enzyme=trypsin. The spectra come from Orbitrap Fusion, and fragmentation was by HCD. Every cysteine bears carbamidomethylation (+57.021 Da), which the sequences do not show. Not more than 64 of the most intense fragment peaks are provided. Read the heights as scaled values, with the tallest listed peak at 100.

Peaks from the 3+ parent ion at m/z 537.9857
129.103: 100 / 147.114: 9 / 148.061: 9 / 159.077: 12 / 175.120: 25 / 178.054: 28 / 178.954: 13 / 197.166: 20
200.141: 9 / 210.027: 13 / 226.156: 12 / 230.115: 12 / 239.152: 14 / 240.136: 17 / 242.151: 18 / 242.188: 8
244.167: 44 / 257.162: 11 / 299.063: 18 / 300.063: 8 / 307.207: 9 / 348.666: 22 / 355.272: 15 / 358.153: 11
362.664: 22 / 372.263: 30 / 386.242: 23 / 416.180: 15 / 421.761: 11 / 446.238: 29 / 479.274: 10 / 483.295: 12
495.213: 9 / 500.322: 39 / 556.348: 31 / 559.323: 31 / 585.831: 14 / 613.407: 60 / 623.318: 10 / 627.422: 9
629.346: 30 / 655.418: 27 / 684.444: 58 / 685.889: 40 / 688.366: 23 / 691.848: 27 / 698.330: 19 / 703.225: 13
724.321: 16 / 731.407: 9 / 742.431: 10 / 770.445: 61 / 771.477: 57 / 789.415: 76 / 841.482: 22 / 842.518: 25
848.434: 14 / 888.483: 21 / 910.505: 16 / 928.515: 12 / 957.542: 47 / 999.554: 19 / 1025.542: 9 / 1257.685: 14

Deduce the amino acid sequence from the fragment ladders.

The precursor has m/z 537.9857 and charge 3+, which gives a neutral mass of 1610.935 Da.

y series, C-terminal residue first, counted from water plus a proton (19.018):
y1 147.114: +128.096 = K
y2 244.167: +97.053 = P
y3 372.263: +128.096 = K
y4 500.322: +128.059 = Q
y5 613.407: +113.085 = L/I
y6 684.444: +71.037 = A
y7 771.477: +87.033 = S
y8 842.518: +71.041 = A
y9 957.542: +115.024 = D
y? 1257.685: +300.143 = an unresolved gap
Step from the last y ion to MH+: 354.26 = an unresolved gap

Beginning at a proton (1.007), read the b ions from the N-terminus:
b2 242.188: +241.181 = a gap that may be K + L/I (this step gives no order)
b3 355.272: +113.084 = L/I
b? 556.348: +201.076 = a gap that may be N + S (this step gives no order)
b? 655.418: +99.070 = V
b? 770.445: +115.027 = D
b? 841.482: +71.037 = A
b? 928.515: +87.033 = S
b? 999.554: +71.039 = A

These singly charged ions give only part of the sequence: {241.181}L{201.076}VDASALQKPK. L stands for leucine or isoleucine, which have the same mass.

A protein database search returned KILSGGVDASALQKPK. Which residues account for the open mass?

The gap of 241.181 is KI, calculated 241.179.
The gap of 201.076 is SGG, calculated 201.075.
The whole peptide comes to 1610.936 Da, against 1610.935 measured.

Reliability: 99%
Fragment assignments:
129.103 y1-H2O
770.445 b8
613.407 y5
684.444 y6
771.477 y7
957.542 y9
244.167 y2
685.889 y14^2
500.322 y4
556.348 b6
372.263 y3
629.346 y13^2
655.418 b7
842.518 y8
386.242 y7^2
841.482 b9
999.554 b11
242.151 y4-NH3^2
910.505 b10-H2O
355.272 b3
1257.685 y13
585.831 y12^2
159.077 internal AS
230.115 internal ASA
928.515 b10
483.295 y4-NH3
226.156 y2-H2O
421.761 y8^2
257.162 internal QK
742.431 y15^2
479.274 y9^2
307.207 y5^2
627.422 a7
147.114 y1
242.188 b2